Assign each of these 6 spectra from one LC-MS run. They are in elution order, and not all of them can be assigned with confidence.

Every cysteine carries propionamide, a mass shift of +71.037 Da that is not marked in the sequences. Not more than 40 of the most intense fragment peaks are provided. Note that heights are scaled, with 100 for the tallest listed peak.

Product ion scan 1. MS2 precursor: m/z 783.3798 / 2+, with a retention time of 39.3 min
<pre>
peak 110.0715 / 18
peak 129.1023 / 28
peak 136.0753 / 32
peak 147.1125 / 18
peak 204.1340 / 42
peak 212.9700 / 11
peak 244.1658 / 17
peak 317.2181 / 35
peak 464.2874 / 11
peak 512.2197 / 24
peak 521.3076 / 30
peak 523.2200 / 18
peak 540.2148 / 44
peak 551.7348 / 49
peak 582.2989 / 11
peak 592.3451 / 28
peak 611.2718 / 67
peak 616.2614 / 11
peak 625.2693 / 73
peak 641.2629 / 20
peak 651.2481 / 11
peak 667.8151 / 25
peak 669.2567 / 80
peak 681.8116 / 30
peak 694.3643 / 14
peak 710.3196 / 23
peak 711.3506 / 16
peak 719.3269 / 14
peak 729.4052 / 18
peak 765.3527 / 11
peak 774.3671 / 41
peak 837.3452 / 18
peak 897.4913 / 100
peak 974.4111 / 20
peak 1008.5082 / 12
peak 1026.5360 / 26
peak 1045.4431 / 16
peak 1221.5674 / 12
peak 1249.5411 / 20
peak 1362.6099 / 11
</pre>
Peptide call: SGGGSGHEPAHAGFIGK (prob. 99%)
Annotated peaks: 110.0715 = imm H; 129.1023 = y1-H2O; 147.1125 = y1; 204.1340 = y2; 317.2181 = y3; 464.2874 = y4; 512.2197 = a7; 521.3076 = y5; 523.2200 = b12 2+; 540.2148 = b7; 551.7348 = b13 2+; 582.2989 = y11 2+; 592.3451 = y6; 616.2614 = b14-H2O 2+; 625.2693 = b14 2+; 641.2629 = a8; 651.2481 = b8-H2O; 669.2567 = b8; 681.8116 = b15 2+; 710.3196 = b16 2+; 711.3506 = y15 2+; 729.4052 = y7; 774.3671 = precursor-H2O 2+; 837.3452 = b10; 897.4913 = y9; 974.4111 = b11; 1026.5360 = y10; 1045.4431 = b12; 1249.5411 = b14; 1362.6099 = b15

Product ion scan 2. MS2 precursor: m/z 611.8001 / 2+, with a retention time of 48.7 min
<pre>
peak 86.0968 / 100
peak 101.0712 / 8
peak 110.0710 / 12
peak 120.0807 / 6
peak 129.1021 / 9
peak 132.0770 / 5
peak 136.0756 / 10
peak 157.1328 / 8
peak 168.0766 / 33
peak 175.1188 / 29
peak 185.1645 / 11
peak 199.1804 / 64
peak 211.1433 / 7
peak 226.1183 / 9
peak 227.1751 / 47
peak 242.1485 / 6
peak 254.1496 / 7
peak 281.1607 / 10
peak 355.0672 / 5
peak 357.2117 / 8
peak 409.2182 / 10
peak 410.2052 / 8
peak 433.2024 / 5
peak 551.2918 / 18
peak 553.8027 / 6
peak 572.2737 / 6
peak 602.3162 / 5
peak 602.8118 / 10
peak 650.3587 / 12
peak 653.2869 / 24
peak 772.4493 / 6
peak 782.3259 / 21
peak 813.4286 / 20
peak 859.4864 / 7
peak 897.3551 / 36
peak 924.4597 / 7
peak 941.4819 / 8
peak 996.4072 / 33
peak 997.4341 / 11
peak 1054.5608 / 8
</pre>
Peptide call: LLVDEGYE[+14.0157]DR (prob. 80%); LLVDEGYED[+14.0157]R (prob. 10%)
Annotated peaks (best match): 86.0968 = imm L/I; 136.0756 = imm Y; 175.1188 = y1; 199.1804 = a2; 227.1751 = b2; 433.2024 = y3; 653.2869 = y5; 782.3259 = y6; 897.3551 = y7

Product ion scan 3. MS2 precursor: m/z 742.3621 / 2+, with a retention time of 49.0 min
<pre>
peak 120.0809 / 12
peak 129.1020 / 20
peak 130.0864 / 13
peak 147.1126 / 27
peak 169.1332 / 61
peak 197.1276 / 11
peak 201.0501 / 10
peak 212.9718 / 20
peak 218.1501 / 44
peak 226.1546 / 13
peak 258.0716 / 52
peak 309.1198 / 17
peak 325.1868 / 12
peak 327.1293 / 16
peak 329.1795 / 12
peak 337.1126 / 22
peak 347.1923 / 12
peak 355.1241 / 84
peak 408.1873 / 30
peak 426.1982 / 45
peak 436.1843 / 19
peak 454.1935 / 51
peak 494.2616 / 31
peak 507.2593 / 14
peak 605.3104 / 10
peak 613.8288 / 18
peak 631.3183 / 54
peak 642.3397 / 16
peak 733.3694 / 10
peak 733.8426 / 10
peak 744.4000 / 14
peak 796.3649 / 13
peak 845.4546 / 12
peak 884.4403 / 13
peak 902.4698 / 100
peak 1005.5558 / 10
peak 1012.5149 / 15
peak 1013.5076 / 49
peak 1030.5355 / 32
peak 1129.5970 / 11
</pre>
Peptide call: [+27.9949]-GDGPVQGTIHFEAK (prob. 90%)
Annotated peaks: 120.0809 = imm F; 129.1020 = y1-H2O; 130.0864 = y1-NH3; 147.1126 = y1; 169.1332 = internal PV-CO; 197.1276 = internal PV; 201.0501 = b2; 218.1501 = y2; 258.0716 = b3; 325.1868 = internal PVQ; 327.1293 = a4; 329.1795 = y3-H2O; 337.1126 = b4-H2O; 347.1923 = y3; 355.1241 = b4; 426.1982 = a5; 436.1843 = b5-H2O; 454.1935 = b5; 494.2616 = y4; 507.2593 = y9-NH3 2+; 605.3104 = y11-NH3 2+; 613.8288 = y11 2+; 631.3183 = y5; 642.3397 = y12 2+; 733.8426 = precursor-NH3 2+; 744.4000 = y6; 845.4546 = y7; 902.4698 = y8; 1012.5149 = y9-H2O; 1013.5076 = y9-NH3; 1030.5355 = y9; 1129.5970 = y10

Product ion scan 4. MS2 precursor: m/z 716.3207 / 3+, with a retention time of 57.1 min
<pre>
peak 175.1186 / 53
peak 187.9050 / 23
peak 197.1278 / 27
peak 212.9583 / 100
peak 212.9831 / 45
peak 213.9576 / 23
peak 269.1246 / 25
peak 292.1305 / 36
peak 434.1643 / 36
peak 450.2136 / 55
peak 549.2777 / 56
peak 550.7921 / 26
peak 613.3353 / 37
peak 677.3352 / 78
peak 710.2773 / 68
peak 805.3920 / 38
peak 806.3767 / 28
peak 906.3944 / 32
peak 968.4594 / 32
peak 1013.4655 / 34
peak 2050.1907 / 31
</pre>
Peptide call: TNW[+31.9898]FEPVGSEYQQVM[+15.9949]QR (prob. 85%)
Annotated peaks: 175.1186 = y1; 197.1278 = internal PV; 434.1643 = b3; 450.2136 = y3; 549.2777 = y4; 613.3353 = y5-CH4SO; 677.3352 = y5; 710.2773 = b5; 805.3920 = y6; 906.3944 = b7; 968.4594 = y7

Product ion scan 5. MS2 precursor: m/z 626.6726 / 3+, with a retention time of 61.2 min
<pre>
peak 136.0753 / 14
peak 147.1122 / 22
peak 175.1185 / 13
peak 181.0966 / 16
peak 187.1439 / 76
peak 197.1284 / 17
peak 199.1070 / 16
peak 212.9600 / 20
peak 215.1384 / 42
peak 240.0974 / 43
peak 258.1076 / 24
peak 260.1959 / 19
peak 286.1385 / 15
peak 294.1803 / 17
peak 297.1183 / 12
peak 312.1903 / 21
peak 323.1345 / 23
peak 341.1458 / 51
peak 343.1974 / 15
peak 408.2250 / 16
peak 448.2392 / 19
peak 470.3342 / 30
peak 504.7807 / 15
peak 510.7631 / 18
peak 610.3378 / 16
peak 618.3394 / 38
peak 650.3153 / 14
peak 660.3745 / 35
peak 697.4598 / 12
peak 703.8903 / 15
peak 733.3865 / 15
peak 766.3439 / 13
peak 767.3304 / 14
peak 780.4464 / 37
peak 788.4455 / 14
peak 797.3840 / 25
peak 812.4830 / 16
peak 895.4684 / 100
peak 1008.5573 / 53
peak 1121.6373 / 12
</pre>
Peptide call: EQTLSPTIIN[+0.9840]GLHNIAR (prob. 99%)
Annotated peaks: 175.1185 = y1; 181.0966 = internal PT-H2O; 187.1439 = internal TL-CO; 197.1284 = internal TL-H2O; 199.1070 = internal PT; 215.1384 = internal TL; 240.0974 = b2-H2O; 258.1076 = b2; 286.1385 = internal SPT; 294.1803 = internal PTI-H2O; 312.1903 = internal PTI; 341.1458 = b3-H2O; 343.1974 = internal QTL; 448.2392 = y8 2+; 504.7807 = y9 2+; 610.3378 = y5; 660.3745 = y12 2+; 703.8903 = y13 2+; 780.4464 = y7; 895.4684 = y8; 1008.5573 = y9; 1121.6373 = y10

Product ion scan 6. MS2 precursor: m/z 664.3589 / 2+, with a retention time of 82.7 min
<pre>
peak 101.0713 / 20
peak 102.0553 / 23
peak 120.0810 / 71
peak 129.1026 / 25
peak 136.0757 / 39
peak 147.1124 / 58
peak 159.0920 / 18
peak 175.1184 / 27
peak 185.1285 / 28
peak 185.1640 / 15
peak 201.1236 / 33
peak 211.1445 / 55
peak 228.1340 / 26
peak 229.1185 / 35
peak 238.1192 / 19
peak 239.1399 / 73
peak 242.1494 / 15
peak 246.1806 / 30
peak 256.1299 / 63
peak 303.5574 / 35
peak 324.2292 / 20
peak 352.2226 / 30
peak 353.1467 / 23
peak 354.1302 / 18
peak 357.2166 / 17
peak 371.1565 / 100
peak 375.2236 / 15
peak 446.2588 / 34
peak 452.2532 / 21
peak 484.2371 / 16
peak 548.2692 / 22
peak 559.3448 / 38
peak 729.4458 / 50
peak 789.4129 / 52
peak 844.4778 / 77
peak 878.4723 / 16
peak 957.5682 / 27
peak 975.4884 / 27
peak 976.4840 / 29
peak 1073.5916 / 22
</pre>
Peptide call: [+27.9949]-NLDLDGIIAEVK (prob. 80%)
Annotated peaks: 102.0553 = imm E; 129.1026 = y1-H2O; 147.1124 = y1; 185.1285 = internal IA; 201.1236 = internal LD-CO; 228.1340 = a2; 229.1185 = internal LD; 238.1192 = b2-H2O; 246.1806 = y2; 256.1299 = b2; 353.1467 = b3-H2O; 354.1302 = b3-NH3; 357.2166 = y3-H2O; 371.1565 = b3; 375.2236 = y3; 446.2588 = y4; 484.2371 = b4; 559.3448 = y5; 729.4458 = y7; 844.4778 = y8; 957.5682 = y9

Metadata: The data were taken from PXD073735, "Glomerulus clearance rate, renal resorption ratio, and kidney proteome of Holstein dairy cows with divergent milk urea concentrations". The sample was obtained from Bos taurus. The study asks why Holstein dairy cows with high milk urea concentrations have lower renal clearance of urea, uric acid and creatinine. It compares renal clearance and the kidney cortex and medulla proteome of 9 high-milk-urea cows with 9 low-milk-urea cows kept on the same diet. Recorded for this sample: strain: German Holstein; material: kidney cortex and medulla; medium: total mixed ration, 15% crude protein. The peptides result from digestion with trypsin. What were the spectra measured on? Q Exactive HF.